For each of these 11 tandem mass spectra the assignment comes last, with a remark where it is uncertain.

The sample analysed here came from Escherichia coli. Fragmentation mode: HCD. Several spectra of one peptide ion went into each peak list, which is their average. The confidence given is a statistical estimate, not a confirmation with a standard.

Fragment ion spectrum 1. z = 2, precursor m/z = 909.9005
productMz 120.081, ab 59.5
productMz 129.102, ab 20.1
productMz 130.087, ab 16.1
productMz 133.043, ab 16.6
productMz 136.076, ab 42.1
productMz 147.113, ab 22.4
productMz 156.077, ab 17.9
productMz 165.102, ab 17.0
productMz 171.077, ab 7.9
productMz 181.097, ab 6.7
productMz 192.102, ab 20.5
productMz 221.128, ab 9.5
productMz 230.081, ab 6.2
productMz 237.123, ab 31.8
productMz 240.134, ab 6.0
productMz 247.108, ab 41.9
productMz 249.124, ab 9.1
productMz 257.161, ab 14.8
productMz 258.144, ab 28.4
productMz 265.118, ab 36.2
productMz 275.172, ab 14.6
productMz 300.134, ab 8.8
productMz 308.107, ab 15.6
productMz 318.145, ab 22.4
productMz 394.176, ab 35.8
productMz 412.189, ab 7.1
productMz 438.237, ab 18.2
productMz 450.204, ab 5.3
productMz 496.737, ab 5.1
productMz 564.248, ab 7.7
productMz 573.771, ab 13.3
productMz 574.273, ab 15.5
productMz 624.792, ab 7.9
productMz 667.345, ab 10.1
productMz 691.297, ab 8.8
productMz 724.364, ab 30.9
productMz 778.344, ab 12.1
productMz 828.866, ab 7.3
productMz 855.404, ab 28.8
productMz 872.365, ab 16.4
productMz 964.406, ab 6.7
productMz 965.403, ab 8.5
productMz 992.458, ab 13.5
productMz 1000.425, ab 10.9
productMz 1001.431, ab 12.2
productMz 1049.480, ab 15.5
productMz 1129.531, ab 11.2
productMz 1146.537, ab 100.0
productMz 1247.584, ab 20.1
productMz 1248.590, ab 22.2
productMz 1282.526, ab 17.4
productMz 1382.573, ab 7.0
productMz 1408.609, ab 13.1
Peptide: YTFC(+57.02)TPGHMGGTAYQK, very strong
Fragment annotation: 120.081 -> imm. F, 129.102 -> y1-H2O, 130.087 -> y1-NH3, 133.043 -> imm. C(cam), 136.076 -> imm. Y, 147.113 -> y1, 221.128 -> internal-TF-CO, 237.123 -> a2, 247.108 -> b2-H2O, 249.124 -> internal-TF, 257.161 -> y2-H2O, 258.144 -> y2-NH3, 265.118 -> b2, 275.172 -> y2, 308.107 -> internal-FC(+57.02), 394.176 -> b3-H2O, 412.189 -> b3, 438.237 -> y3, 496.737 -> y9^2, 573.771 -> y11^2, 574.273 -> y11^2+i, 667.345 -> y6, 691.297 -> b13^2, 724.364 -> y7, 855.404 -> y8, 964.406 -> b8, 992.458 -> y9, 1049.480 -> y10, 1129.531 -> y11-NH3, 1146.537 -> y11, 1247.584 -> y12, 1248.590 -> y12+i

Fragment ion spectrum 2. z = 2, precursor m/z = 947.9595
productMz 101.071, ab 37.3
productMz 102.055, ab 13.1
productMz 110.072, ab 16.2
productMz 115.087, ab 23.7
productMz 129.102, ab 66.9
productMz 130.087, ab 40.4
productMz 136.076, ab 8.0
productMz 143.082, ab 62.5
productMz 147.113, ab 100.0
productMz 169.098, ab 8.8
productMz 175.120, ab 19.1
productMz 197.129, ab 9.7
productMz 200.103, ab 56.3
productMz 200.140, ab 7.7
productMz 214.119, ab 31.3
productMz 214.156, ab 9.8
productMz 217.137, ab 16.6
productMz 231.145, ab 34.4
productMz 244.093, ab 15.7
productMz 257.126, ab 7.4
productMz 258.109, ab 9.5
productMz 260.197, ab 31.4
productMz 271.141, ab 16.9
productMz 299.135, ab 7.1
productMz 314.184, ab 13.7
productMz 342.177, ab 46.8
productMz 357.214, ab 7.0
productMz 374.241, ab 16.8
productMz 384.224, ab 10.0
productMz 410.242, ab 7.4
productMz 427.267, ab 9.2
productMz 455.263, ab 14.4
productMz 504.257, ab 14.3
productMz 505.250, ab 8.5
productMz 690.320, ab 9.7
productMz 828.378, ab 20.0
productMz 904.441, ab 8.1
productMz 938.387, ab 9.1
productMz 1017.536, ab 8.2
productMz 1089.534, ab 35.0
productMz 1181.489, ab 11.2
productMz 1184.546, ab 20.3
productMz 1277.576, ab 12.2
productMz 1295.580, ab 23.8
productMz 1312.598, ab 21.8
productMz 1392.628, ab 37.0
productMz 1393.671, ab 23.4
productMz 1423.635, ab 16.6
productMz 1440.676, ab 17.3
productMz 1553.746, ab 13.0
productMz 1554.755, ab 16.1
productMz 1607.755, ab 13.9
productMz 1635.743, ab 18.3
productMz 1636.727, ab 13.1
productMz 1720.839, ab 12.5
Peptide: AAAQLQQGLADTSDENLK and a sodium ion in place of a proton (+21.982 Da), position not fixed by the fragments, very strong
Fragment annotation: 101.071 -> imm. Q, 102.055 -> imm. E, 115.087 -> a2, 129.102 -> y1-H2O, 130.087 -> y1-NH3, 143.082 -> b2, 147.113 -> y1, 200.103 -> internal-AQ, 214.119 -> b3, 244.093 -> internal-EN, 257.126 -> internal-QQ, 260.197 -> y2, 271.141 -> internal-AAQ, 314.184 -> a4, 342.177 -> b4, 357.214 -> y3-NH3, 374.241 -> y3, 384.224 -> internal-AAQL, 427.267 -> a5, 455.263 -> b5, 828.378 -> y7, 1184.546 -> y11, 1295.580 -> y12-NH3, 1312.598 -> y12, 1392.628 -> b14, 1423.635 -> y13-NH3, 1440.676 -> y13, 1553.746 -> y14, 1554.755 -> y14+i, 1635.743 -> b16, 1636.727 -> b16+i

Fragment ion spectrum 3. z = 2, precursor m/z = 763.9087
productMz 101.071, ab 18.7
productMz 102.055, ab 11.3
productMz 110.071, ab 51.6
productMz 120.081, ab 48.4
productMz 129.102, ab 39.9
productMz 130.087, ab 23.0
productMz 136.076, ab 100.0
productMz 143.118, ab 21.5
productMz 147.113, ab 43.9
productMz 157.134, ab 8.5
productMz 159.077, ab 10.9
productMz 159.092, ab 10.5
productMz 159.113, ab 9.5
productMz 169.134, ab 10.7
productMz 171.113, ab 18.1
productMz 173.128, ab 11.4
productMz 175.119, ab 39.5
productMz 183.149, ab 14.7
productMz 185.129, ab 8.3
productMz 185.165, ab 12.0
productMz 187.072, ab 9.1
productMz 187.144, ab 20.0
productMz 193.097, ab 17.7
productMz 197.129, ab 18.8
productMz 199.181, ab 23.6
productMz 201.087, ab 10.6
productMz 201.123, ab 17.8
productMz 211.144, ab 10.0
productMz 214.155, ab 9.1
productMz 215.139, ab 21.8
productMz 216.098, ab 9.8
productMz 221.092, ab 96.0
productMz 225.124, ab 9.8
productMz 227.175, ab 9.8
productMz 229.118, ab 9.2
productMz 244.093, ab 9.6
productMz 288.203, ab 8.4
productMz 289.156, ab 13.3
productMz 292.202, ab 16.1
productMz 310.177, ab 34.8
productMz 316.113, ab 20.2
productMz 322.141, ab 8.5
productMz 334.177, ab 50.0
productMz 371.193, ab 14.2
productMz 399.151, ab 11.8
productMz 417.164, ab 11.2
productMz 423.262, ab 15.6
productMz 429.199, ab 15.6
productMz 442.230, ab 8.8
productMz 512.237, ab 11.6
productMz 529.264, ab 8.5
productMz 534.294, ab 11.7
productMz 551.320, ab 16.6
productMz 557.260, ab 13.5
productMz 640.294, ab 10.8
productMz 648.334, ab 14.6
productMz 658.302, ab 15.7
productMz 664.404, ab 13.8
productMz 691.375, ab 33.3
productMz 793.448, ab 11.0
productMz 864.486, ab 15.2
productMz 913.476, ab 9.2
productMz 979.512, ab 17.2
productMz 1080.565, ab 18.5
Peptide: YGLLTN(+0.98)AELQIYK, very strong
Fragment annotation: 101.071 -> imm. Q, 102.055 -> imm. E, 129.102 -> y1-H2O, 130.087 -> y1-NH3, 136.076 -> imm. Y, 147.113 -> y1, 193.097 -> a2, 221.092 -> b2, 310.177 -> y2, 316.113 -> internal-N(+0.98)AE, 334.177 -> b3, 371.193 -> internal-ELQ, 417.164 -> internal-TN(+0.98)AE, 423.262 -> y3, 429.199 -> internal-N(+0.98)AEL, 442.230 -> internal-AELQ, 534.294 -> y4-NH3, 551.320 -> y4, 664.404 -> y5, 793.448 -> y6, 864.486 -> y7, 979.512 -> y8, 1080.565 -> y9

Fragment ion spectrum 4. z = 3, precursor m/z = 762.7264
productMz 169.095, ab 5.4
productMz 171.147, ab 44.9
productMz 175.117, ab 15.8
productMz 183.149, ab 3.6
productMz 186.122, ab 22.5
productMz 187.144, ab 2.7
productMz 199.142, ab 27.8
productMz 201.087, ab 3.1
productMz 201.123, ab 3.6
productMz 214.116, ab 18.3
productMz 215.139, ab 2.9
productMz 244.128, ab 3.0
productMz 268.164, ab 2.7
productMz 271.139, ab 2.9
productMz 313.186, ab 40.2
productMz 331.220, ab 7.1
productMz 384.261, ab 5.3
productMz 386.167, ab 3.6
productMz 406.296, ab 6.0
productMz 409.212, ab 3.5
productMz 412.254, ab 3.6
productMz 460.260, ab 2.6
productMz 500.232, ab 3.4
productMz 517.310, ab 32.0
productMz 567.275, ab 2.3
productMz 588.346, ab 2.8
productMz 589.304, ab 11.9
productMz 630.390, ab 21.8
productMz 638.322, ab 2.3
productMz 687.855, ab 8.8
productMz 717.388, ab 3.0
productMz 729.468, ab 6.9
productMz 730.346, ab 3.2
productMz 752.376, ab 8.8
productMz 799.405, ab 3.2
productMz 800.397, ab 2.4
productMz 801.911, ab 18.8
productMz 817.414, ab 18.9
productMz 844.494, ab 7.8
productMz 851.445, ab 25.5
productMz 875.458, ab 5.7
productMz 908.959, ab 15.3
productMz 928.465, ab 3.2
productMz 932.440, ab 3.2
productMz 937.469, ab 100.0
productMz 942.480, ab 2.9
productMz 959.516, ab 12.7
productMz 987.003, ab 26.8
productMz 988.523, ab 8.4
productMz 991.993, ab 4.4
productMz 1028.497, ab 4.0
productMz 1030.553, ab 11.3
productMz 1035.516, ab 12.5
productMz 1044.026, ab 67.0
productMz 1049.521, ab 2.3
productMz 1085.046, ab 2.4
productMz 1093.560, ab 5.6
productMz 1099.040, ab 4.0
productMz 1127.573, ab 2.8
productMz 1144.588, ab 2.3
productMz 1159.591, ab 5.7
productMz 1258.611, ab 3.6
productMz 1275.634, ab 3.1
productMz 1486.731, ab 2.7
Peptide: VVN(+0.98)VGDVVEVMVLDIDEERR, very strong
Fragment annotation: 171.147 -> a2, 175.117 -> y1, 199.142 -> b2, 331.220 -> y2, 409.212 -> y6^2, 460.260 -> y3, 567.275 -> b6-H2O, 589.304 -> y4, 638.322 -> y10^2, 687.855 -> y11^2, 752.376 -> y12^2, 799.405 -> y6-H2O, 800.397 -> y6-H2O+i, 801.911 -> y13^2, 817.414 -> y6, 851.445 -> y14^2, 908.959 -> y15^2, 928.465 -> y16-H2O^2, 932.440 -> y7, 937.469 -> y16^2, 987.003 -> y17^2, 1028.497 -> y8-NH3, 1035.516 -> y18-H2O^2, 1085.046 -> y19-H2O^2, 1127.573 -> y9-NH3, 1144.588 -> y9, 1258.611 -> y10-NH3, 1275.634 -> y10, 1486.731 -> y12-NH3

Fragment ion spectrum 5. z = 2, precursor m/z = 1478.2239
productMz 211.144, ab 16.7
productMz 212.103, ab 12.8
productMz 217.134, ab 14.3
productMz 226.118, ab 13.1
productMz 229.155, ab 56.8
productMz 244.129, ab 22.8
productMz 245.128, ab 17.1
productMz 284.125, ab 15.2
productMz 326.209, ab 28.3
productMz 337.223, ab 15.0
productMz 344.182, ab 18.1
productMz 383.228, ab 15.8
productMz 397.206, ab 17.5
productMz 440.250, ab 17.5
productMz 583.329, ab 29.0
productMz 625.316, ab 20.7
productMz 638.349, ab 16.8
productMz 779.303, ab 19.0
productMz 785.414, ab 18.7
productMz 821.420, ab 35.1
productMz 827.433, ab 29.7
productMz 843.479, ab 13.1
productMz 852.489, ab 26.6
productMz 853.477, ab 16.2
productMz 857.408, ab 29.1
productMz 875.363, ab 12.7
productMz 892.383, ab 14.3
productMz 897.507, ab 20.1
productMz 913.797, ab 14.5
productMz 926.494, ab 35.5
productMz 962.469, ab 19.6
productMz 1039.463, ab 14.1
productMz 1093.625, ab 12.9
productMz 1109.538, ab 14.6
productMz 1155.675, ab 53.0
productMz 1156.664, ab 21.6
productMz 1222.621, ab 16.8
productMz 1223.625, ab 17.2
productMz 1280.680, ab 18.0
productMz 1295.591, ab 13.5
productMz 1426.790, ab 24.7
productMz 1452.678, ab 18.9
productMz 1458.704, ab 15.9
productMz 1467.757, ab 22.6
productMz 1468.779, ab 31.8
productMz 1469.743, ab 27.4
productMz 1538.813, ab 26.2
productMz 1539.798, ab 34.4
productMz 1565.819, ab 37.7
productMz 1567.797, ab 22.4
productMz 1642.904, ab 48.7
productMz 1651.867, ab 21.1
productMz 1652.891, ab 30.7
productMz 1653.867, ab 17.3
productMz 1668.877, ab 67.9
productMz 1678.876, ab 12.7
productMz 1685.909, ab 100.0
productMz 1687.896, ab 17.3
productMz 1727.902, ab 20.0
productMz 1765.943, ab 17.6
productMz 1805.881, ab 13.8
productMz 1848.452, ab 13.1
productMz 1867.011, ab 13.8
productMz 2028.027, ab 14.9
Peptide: VWTDEESN(+0.98)QTIIAGMGELHLDIIVDR, weak / VWTDEESNQ(+0.98)TIIAGMGELHLDIIVDR, very weak
Fragment annotation, assuming the first: 843.479 -> y7, 1093.625 -> y9, 1222.621 -> y10, 1223.625 -> y10+i, 1467.757 -> y13, 1468.779 -> y13+i, 1469.743 -> precursor-NH3^2, 1538.813 -> y14, 1539.798 -> y14+i, 1651.867 -> y15, 1652.891 -> y15+i

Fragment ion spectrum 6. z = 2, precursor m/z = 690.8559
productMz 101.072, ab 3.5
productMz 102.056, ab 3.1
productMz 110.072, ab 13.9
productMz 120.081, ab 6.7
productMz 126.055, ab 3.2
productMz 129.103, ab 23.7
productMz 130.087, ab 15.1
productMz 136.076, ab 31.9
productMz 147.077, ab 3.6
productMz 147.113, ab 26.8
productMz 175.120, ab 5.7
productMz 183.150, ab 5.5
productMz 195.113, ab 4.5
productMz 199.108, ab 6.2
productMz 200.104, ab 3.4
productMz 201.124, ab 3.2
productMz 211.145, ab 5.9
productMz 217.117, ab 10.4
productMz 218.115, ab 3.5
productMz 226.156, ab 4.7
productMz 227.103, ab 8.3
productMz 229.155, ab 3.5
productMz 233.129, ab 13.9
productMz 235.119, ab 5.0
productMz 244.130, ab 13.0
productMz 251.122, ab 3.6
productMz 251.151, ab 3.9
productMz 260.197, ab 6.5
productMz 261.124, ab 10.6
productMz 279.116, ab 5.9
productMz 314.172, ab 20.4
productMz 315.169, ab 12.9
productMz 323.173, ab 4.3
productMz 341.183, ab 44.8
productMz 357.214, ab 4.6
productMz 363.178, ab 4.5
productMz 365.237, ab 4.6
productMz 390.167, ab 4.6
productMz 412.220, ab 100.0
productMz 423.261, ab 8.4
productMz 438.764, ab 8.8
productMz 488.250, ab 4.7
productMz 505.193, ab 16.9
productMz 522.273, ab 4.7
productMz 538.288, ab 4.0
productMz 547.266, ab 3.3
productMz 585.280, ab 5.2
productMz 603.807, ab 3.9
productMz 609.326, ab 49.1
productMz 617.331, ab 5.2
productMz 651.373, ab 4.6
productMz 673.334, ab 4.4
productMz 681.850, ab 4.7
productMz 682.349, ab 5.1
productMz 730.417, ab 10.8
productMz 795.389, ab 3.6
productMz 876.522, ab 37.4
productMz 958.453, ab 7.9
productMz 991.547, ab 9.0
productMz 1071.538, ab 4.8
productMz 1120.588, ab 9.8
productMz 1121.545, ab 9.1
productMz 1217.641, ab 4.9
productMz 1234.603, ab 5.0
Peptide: YPEDPKLDYIK, very strong
Fragment annotation: 102.056 -> imm. E, 129.103 -> y1-H2O, 130.087 -> y1-NH3, 136.076 -> imm. Y, 147.113 -> y1, 199.108 -> internal-PE-CO, 226.156 -> internal-PK, 227.103 -> internal-PE, 233.129 -> a2, 260.197 -> y2, 261.124 -> b2, 341.183 -> internal-DPK, 357.214 -> internal-KLD, 390.167 -> b3, 423.261 -> y3, 438.764 -> y7^2, 505.193 -> b4, 538.288 -> y4, 609.326 -> y10^2, 617.331 -> internal-PKLDY, 651.373 -> y5, 681.850 -> precursor-H2O^2, 682.349 -> precursor-NH3^2, 730.417 -> internal-PKLDYI, 876.522 -> y7, 958.453 -> b8, 991.547 -> y8, 1120.588 -> y9, 1217.641 -> y10, 1234.603 -> b10

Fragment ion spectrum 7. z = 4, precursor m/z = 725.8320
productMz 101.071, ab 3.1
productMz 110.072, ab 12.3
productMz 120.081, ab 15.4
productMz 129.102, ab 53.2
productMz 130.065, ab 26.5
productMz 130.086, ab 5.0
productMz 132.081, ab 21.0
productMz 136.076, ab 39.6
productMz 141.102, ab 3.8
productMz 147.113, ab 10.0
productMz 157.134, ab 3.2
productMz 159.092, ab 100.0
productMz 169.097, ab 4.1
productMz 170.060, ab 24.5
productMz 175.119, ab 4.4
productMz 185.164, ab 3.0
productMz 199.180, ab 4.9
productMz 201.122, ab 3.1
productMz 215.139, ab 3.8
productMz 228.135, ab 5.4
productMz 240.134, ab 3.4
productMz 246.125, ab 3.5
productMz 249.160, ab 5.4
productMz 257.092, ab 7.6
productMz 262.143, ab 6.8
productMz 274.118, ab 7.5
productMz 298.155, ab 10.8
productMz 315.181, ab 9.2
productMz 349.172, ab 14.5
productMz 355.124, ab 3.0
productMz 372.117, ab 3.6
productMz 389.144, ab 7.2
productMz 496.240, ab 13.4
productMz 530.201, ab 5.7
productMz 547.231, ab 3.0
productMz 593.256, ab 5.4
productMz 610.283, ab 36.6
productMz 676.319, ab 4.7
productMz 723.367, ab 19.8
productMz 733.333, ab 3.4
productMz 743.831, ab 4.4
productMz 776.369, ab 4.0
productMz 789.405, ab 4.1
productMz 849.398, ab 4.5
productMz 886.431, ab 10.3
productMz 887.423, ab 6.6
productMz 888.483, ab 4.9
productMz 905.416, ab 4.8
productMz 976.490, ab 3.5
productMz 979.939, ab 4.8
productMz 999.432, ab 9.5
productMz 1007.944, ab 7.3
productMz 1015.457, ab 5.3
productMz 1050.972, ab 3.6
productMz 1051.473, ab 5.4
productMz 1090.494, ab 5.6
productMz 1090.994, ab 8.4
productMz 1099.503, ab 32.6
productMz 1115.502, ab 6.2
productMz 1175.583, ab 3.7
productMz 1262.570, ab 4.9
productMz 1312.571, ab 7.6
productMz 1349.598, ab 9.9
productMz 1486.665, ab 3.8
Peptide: WSDWKPAAGQTWHSFNDYINFSDK, very strong
Fragment annotation: 101.071 -> imm. Q, 110.072 -> imm. H, 120.081 -> imm. F, 129.102 -> y1-H2O, 130.086 -> y1-NH3, 136.076 -> imm. Y, 141.102 -> internal-PA-CO, 147.113 -> y1, 159.092 -> imm. W, 169.097 -> internal-PA, 228.135 -> internal-IN, 240.134 -> internal-PAA, 246.125 -> a2, 262.143 -> y2, 274.118 -> b2, 315.181 -> internal-WK, 349.172 -> y3, 389.144 -> b3, 496.240 -> y4, 593.256 -> y5-NH3, 610.283 -> y5, 723.367 -> y6, 733.333 -> y19^3, 743.831 -> y12^2, 776.369 -> b13^2, 886.431 -> y7, 887.423 -> y7+i, 905.416 -> y23^3, 979.939 -> y16^2, 1007.944 -> b17^2, 1015.457 -> y17^2, 1050.972 -> y18^2, 1051.473 -> y18^2+i, 1090.494 -> y19-H2O^2, 1090.994 -> y19-NH3^2, 1099.503 -> y19^2, 1115.502 -> y9, 1262.570 -> y10, 1349.598 -> y11, 1486.665 -> y12

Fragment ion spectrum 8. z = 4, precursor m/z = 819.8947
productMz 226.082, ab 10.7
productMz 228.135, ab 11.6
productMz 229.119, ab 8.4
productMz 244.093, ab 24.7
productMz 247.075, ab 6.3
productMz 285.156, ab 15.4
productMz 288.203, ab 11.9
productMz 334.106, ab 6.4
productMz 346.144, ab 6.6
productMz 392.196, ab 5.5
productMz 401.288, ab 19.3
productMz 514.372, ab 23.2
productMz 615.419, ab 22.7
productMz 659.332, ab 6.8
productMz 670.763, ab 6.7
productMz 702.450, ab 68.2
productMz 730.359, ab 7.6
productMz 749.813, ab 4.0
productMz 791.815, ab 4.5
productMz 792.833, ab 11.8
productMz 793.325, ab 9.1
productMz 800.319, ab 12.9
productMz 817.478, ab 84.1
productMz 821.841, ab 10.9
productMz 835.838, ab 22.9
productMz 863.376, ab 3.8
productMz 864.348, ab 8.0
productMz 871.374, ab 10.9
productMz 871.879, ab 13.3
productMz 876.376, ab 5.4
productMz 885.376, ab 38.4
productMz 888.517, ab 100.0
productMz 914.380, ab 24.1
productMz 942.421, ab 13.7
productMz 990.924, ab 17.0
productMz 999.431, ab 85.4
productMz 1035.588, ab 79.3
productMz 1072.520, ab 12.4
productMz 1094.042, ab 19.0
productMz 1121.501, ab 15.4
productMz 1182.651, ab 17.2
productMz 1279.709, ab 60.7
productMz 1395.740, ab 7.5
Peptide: GINESDMVLMPDASTAVIDPFFADSTLIIR plus a potassium ion in place of a proton (+37.956 Da), site not determined, strong
Fragment annotation: 226.082 -> internal-NE-H2O, 228.135 -> internal-IN, 229.119 -> internal-ID, 244.093 -> internal-NE, 247.075 -> internal-DM, 285.156 -> b3, 288.203 -> y2, 334.106 -> internal-SDM, 346.144 -> internal-DMV, 392.196 -> internal-PFF, 401.288 -> y3, 514.372 -> y4, 615.419 -> y5, 702.450 -> y6, 817.478 -> y7, 888.517 -> y8, 942.421 -> b9-NH3, 1035.588 -> y9, 1094.042 -> y20^2, 1182.651 -> y10, 1279.709 -> y11

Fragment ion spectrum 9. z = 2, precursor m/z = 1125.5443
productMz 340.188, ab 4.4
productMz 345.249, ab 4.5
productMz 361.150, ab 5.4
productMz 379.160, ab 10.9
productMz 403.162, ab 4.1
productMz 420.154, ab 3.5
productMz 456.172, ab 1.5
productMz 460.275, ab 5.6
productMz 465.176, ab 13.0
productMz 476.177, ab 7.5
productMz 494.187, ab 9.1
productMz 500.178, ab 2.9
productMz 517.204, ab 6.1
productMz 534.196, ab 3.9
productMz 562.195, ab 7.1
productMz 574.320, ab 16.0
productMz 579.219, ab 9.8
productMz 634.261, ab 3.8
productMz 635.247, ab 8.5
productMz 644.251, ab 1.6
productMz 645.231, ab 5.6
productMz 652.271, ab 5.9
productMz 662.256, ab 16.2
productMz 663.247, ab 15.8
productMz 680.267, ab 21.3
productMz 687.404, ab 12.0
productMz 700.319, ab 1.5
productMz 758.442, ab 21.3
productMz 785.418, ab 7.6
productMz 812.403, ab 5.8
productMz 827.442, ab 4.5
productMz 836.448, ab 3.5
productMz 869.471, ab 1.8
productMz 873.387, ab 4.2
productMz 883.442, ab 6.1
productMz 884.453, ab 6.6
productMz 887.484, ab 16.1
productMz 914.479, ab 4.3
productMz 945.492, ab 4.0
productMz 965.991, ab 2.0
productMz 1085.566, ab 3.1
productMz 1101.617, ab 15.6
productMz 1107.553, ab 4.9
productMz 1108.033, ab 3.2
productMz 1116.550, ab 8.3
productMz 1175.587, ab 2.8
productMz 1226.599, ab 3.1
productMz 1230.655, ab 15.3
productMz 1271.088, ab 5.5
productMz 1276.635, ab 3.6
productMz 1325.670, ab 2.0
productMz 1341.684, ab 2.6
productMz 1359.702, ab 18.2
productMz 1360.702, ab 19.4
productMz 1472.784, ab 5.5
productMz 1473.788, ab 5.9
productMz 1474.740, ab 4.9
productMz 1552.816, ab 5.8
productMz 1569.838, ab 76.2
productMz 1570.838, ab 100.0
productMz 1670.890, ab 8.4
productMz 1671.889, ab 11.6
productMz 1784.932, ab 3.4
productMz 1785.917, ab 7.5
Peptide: WDYN(+0.98)TPIEETLEALNDVVK, very strong
Fragment annotation: 340.188 -> internal-PIE, 345.249 -> y3, 460.275 -> y4, 465.176 -> b3, 562.195 -> b4-H2O, 574.320 -> y5, 663.247 -> b5-H2O, 687.404 -> y6, 758.442 -> y7, 785.418 -> y14^2, 827.442 -> y15-NH3^2, 869.471 -> y8-H2O, 884.453 -> y16-H2O^2, 887.484 -> y8, 965.991 -> y17-H2O^2, 1101.617 -> y10, 1116.550 -> precursor-H2O^2, 1230.655 -> y11, 1341.684 -> y12-H2O, 1359.702 -> y12, 1360.702 -> y12+i, 1472.784 -> y13, 1473.788 -> y13+i, 1552.816 -> y14-NH3, 1569.838 -> y14, 1570.838 -> y14+i, 1670.890 -> y15, 1671.889 -> y15+i, 1785.917 -> y16

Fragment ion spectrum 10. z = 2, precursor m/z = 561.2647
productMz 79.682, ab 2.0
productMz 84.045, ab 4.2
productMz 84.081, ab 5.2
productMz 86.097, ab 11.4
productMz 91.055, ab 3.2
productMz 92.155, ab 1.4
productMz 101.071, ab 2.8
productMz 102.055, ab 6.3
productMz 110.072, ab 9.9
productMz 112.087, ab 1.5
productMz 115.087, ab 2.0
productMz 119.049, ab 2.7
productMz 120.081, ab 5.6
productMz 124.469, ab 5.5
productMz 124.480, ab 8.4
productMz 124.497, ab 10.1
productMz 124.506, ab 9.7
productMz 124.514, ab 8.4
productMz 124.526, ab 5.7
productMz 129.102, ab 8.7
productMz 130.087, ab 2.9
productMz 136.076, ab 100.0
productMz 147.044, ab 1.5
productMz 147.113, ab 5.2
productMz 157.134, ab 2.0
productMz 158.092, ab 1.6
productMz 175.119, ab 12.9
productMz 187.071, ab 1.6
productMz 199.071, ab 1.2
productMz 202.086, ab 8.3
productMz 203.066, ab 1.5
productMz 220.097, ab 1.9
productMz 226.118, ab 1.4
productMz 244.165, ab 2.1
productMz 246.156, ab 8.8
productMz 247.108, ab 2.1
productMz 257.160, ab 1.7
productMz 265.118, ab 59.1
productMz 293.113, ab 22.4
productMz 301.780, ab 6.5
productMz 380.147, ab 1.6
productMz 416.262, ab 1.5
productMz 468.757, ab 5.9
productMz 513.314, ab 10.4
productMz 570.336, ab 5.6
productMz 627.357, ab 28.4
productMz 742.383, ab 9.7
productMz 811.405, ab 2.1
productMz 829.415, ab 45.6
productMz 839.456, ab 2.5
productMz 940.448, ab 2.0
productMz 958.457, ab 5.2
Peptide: YESDGGPGIAR, very strong
Fragment annotation: 84.045 -> imm. E-H2O, 86.097 -> imm. L/I, 102.055 -> imm. E, 112.087 -> imm. R-NH3, 136.076 -> imm. Y, 158.092 -> y1-NH3, 175.119 -> y1, 203.066 -> internal-SD, 246.156 -> y2, 257.160 -> y5^2, 265.118 -> a2, 293.113 -> b2, 380.147 -> b3, 416.262 -> y4, 513.314 -> y5, 570.336 -> y6, 627.357 -> y7, 742.383 -> y8, 811.405 -> y9-H2O, 829.415 -> y9, 940.448 -> y10-H2O, 958.457 -> y10

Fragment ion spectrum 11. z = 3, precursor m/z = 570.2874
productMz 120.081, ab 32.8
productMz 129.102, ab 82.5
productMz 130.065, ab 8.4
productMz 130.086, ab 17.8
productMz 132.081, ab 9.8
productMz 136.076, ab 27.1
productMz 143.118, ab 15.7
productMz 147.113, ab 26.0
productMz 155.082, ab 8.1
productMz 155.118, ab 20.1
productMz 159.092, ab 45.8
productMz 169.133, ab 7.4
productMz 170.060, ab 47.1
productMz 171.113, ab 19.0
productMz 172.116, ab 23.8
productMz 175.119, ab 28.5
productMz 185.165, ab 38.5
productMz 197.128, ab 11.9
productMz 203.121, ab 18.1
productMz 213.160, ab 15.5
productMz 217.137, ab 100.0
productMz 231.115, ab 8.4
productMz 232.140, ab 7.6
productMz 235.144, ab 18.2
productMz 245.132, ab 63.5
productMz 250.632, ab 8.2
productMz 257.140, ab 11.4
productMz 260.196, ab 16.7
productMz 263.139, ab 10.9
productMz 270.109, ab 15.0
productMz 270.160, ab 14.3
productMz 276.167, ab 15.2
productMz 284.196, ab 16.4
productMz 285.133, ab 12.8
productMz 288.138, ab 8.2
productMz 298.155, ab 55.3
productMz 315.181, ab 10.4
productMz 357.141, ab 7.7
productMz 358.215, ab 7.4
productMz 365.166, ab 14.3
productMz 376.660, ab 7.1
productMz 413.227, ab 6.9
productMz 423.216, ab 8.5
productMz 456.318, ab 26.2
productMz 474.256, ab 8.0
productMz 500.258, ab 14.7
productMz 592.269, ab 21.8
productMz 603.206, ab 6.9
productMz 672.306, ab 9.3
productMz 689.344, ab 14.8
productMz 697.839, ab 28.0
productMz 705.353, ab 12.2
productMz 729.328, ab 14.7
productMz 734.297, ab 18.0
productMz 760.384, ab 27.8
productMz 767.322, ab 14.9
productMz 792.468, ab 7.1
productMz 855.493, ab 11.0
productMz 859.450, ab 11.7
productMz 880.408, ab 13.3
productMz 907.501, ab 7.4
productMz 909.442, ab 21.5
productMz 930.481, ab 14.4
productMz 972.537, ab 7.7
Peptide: WKPGDSMDAQHPVLK, strong
Fragment annotation: 129.102 -> y1-H2O, 130.086 -> y1-NH3, 147.113 -> y1, 159.092 -> imm. W, 260.196 -> y2, 270.109 -> internal-PGD, 298.155 -> b2-NH3, 315.181 -> b2, 357.141 -> internal-PGDS, 456.318 -> y4, 603.206 -> internal-PGDSMD, 697.839 -> y13^2, 792.468 -> y7, 907.501 -> y8